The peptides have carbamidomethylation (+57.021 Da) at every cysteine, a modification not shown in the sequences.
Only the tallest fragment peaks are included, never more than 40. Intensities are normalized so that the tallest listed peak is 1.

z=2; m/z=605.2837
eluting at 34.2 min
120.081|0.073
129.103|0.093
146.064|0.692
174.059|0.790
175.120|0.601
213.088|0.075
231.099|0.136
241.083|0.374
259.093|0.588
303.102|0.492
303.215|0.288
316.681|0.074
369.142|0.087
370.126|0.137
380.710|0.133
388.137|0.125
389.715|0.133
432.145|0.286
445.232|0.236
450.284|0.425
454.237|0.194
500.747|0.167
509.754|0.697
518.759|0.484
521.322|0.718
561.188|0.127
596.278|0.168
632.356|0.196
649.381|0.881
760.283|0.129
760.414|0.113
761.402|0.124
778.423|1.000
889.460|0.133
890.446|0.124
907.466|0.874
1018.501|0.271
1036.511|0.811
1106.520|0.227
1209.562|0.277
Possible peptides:
1. (ac)-MEEEQAFKR (0.99)
Molecular formula: C51H80N14O18S; Calculated monoisotopic mass: 1208.5496 Da; Precursor mass error: +2.7 ppm; Bond coverage: 8 of 8; Protein: Heterogeneous nuclear ribonucleoprotein K (HNRNPK, P61978); Position in protein: 27-35; Organism: Homo sapiens
Peak annotations:
- immonium F, 120.081
- a1, 146.064
- b1, 174.059
- y1, 175.120
- internal-EE-28, 231.099
- internal-EE-18, 241.083
- internal-EE, 259.093
- b2, 303.102
- y2, 303.215
- y5-17^2+, 316.681
- internal-EEE-18, 370.126
- y6-18^2+, 380.710
- internal-EEE, 388.137
- y6^2+, 389.715
- b3, 432.145
- y7-18^2+, 445.232
- y3, 450.284
- y7^2+, 454.237
- y8-18^2+, 509.754
- y8^2+, 518.759
- y4, 521.322
- b4, 561.188
- parent-18^2+, 596.278
- y5-17, 632.356
- y5, 649.381
- b6, 760.283
- y6-18, 760.414
- y6-17, 761.402
- y6, 778.423
- y7-18, 889.460
- y7-17, 890.446
- y7, 907.466
- y8-18, 1018.501
- y8, 1036.511
- parent, 1209.562

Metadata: Taxonomy: Homo sapiens. Fragmentation = HCD.